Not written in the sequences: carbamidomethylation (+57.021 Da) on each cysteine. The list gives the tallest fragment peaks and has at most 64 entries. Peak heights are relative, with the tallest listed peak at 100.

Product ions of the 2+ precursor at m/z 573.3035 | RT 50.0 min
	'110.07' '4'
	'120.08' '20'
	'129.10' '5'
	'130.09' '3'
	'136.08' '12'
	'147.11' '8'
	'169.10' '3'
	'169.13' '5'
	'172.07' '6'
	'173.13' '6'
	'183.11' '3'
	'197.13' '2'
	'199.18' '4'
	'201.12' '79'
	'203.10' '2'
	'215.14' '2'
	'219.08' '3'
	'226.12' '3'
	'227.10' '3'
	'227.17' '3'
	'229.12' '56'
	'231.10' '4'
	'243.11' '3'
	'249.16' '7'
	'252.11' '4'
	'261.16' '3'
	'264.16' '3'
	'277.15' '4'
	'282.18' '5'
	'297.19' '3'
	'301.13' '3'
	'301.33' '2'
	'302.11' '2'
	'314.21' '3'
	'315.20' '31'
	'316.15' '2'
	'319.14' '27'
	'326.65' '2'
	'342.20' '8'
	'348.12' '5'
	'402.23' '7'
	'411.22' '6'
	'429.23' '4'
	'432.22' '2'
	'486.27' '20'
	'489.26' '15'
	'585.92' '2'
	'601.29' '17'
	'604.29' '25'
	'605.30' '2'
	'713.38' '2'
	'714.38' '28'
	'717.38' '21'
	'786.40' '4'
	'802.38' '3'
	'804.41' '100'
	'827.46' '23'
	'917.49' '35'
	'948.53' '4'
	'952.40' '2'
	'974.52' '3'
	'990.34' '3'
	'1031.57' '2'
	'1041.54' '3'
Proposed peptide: DLISLDSSPAK, almost certain, 99%
Formula: C49H84N12O19 | Monoisotopic mass: 1144.5976 Da | Precursor error: -4.5 ppm | Explained intensity: 61% | Observed mass: 1144.592 Da
Interpreted peaks:
y1-H2O 129.10
y1-NH3 130.09
y1 147.11
PA internal 169.10
LI-CO internal 199.18
a2 201.12
LI internal 227.17
b2 229.12
a3 314.21
y3 315.20
SLD internal 316.15
b3 342.20
y4 402.23
b4-H2O 411.22
b4 429.23
y5 489.26
y6 604.29
y7 717.38
y8-H2O 786.40
y8 804.41
y9 917.49

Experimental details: Conditions of this sample: run type: standard. The fragmentation method was HCD. Sample: chemically synthesised peptides.